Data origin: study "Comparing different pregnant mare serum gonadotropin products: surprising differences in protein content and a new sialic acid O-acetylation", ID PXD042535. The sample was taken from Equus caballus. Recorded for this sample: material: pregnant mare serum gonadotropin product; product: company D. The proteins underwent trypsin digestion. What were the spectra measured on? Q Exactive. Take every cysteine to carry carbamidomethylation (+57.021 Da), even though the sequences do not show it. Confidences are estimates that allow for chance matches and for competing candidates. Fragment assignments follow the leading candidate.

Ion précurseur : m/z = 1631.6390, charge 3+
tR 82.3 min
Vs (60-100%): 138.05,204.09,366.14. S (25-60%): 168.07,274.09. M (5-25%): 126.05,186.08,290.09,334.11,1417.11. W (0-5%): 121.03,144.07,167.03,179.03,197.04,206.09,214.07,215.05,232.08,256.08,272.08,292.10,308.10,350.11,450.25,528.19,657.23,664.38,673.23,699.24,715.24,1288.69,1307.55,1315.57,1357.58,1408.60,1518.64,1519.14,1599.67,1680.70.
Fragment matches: no ion series assigned
Sequence: unassigned
Neutral mass: 4891.895 Da